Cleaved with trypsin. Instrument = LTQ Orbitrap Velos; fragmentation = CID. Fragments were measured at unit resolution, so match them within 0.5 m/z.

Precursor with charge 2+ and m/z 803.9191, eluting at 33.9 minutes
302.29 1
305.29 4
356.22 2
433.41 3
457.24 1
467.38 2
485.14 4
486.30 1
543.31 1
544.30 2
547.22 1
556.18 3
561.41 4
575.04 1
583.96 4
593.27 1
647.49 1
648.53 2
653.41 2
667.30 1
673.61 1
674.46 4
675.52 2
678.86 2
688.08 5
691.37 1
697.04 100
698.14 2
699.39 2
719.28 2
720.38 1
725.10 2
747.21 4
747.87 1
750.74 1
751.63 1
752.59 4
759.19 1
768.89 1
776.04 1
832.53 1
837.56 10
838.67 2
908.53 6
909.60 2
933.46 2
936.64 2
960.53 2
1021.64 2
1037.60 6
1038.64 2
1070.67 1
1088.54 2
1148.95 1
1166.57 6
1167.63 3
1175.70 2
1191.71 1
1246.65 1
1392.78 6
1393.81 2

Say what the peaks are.
305.29 -> y3 | 433.41 -> y4 | 544.30 -> y5-NH3 | 561.41 -> y5 | 583.96 -> y10++ | 648.53 -> y11++ | 674.46 -> y6 | 675.52 -> y6 isotope | 697.04 -> y12++ | 699.39 -> b6 | 837.56 -> y7 | 838.67 -> y7 isotope | 908.53 -> y8 | 909.60 -> y8 isotope | 933.46 -> b8 | 1037.60 -> y9 | 1038.64 -> y9 isotope | 1166.57 -> y10 | 1167.63 -> y10 isotope | 1392.78 -> y12 | 1393.81 -> y12 isotope

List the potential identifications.
LTPEEEAYLQKSAK
Est. probability: 99%

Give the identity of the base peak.
The identity of the m/z 697.04 peak is y12++: the last 12 residues (PEEEAYLQKSAK), charge 2+.